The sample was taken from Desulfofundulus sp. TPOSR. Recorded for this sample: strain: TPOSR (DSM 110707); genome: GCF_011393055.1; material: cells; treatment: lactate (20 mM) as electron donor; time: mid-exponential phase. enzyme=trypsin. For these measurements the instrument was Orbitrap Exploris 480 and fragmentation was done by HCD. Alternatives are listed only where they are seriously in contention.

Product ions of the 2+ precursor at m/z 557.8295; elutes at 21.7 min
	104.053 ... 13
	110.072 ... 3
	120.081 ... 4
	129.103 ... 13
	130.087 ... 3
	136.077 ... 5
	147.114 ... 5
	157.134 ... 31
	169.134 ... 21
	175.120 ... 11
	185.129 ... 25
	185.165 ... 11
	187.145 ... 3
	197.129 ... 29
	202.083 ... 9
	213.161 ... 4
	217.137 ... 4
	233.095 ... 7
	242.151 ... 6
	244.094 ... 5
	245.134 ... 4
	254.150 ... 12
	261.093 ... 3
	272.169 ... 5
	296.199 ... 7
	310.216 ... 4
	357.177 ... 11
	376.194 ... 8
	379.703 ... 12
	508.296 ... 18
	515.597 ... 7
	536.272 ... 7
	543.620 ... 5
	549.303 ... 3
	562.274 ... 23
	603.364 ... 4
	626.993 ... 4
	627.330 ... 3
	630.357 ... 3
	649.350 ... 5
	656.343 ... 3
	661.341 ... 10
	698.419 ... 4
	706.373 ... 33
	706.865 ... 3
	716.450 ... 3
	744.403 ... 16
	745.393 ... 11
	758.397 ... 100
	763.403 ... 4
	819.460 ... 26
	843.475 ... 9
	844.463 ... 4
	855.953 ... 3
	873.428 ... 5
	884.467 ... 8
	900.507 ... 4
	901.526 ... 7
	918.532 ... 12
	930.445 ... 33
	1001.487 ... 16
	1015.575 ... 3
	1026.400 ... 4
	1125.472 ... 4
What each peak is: 129.103 -> y1-H2O, 130.087 -> y1-NH3, 147.114 -> y1, 169.134 -> a2, 197.129 -> b2, 296.199 -> b3, 310.216 -> internal-PVI, 508.296 -> y11++, 536.272 -> y6, 649.350 -> y7, 706.373 -> y8, 819.460 -> y9, 900.507 -> y10-H2O, 918.532 -> y10, 1015.575 -> y11
Interpretation: VPVIGITGSSGK - 99%
Calculated mass: 1113.6394 Da
Explained intensity: 28%
Source protein: UDP-N-acetylmuramoyl-tripeptide--D-alanyl-D-alanine ligase (murF, A0A1M6CD42)
Residues whose order the peaks leave open: T7-G11